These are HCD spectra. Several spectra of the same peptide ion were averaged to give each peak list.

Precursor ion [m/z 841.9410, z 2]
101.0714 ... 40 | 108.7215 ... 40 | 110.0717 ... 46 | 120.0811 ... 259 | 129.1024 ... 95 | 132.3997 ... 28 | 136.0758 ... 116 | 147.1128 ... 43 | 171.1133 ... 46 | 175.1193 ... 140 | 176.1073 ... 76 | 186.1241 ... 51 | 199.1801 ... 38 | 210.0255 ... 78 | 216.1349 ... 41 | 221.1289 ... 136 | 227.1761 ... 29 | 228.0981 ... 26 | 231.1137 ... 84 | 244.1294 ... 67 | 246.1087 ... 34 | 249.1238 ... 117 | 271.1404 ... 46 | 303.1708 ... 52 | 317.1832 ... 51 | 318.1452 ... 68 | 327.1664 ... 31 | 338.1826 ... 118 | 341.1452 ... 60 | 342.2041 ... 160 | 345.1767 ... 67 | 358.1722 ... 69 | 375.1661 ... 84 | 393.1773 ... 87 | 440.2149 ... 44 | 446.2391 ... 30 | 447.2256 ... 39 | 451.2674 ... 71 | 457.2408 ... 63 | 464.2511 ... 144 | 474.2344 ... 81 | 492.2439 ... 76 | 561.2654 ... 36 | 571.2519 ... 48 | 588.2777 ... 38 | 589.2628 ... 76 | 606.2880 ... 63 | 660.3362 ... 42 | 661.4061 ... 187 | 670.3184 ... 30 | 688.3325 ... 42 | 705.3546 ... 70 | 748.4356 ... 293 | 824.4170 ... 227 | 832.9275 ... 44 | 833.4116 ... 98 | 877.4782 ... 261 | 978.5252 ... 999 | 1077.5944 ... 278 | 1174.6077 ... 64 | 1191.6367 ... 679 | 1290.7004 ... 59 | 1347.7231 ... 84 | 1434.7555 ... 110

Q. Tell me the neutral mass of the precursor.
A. 1681.867 Da, the result of (m/z minus 1.00728) times 2.

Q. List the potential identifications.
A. FTSGVNVTESPIIYR [confident]

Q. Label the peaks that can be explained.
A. 978.5252 is y8 | 1191.6367 is y10 | 748.4356 is y6 | 1077.5944 is y9 | 877.4782 is y7 | 120.0811 is immonium F | 661.4061 is y5 | 464.2511 is a5 | 175.1193 is y1 | 221.1289 is a2 | 338.1826 is y2 | 249.1238 is b2 | 136.0758 is immonium Y | 1434.7555 is y13 | 393.1773 is b4 | 231.1137 is b2-H2O | 375.1661 is b4-H2O | 1347.7231 is y12 | 474.2344 is b5-H2O | 589.2628 is b6-NH3 | 492.2439 is b5 | 451.2674 is y3 | 705.3546 is b7 | 358.1722 is internal-SGVN | 318.1452 is b3-H2O | 345.1767 is internal-TSGV | 244.1294 is internal-SGV | 1174.6077 is y10-NH3 | 606.2880 is b6 | 1290.7004 is y11 | 271.1404 is internal-GVN | 688.3325 is b7-NH3 | 588.2777 is b6-H2O | 199.1801 is internal-II-CO | 246.1087 is internal-TSG | 227.1761 is internal-II | 228.0981 is internal-TSG-H2O

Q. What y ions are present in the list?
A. y1, y2, y3, y5, y6, y7, y8, y9, y10, y11, y12 and y13.